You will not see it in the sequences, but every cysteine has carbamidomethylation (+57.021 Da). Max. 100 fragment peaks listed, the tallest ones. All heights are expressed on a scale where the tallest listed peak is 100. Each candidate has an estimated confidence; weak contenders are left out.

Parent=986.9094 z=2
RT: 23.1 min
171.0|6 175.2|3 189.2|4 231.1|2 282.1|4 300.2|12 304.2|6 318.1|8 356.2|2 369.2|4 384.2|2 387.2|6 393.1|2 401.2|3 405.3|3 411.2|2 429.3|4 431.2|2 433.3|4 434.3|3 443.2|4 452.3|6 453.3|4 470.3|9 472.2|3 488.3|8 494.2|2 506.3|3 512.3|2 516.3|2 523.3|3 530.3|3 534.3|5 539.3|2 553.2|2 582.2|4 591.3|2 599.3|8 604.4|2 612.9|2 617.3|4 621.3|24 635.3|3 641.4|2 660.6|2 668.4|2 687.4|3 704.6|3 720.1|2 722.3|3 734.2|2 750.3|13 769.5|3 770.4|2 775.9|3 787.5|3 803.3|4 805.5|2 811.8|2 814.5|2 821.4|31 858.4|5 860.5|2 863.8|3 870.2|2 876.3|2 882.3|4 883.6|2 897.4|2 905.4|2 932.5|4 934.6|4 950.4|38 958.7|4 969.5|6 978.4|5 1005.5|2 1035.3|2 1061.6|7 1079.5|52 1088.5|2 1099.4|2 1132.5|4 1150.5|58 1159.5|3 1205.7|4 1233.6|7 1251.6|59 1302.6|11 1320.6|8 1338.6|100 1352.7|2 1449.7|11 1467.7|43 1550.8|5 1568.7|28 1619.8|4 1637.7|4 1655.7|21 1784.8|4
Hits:
* STESTESTAEEAESTEER [0.99]
Molecular formula: C75H121N21O41 | Precursor error: +0.7 ppm | Explained intensity: 75% | Residues whose order the peaks leave open: S1-T2
Fragment matches: 1338.6 [y12], 1251.6 [y11], 1150.5 [y10], 1079.5 [y9], 1467.7 [y13], 950.4 [y8], 821.4 [y7], 1568.7 [y14], 621.3 [y5], 1655.7 [y15], 750.3 [y6], 300.2 [b3-H2O], 1449.7 [y13-H2O], 1320.6 [y12-H2O], 488.3 [b5-H2O], 318.1 [b3], 1233.6 [y11-H2O], 387.2 [b4-H2O], 171.0 [b2-H2O], 304.2 [y2], 534.3 [y4], 1637.7 [y15-H2O], 1132.5 [y10-H2O], 433.3 [y3], 1784.8 [y16], 617.3 [b6-H2O], 189.2 [b2], 932.5 [y8-H2O], 803.3 [y7-H2O], 506.3 [b5], 405.3 [b4], 175.2 [y1], 722.3 [b7], 635.3 [b6], 876.3 [b9-H2O], 516.3 [y4-H2O]

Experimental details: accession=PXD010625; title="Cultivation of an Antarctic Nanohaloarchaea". Recorded for this sample: run type: fraction series; organism: Candidatus Nanohaloarchaeum antarcticus with Halorubrum lacusprofundi (enrichment co-culture); material: cells (whole cell protein extract); extract: SDS-PAGE gel slice, in-gel trypsin digest; fraction: gel slice below 52 kDa. The proteins were cleaved with trypsin. Instrument of acquisition: Orbitrap Fusion Lumos. Low-resolution MS/MS; allow 0.5 m/z on fragment masses.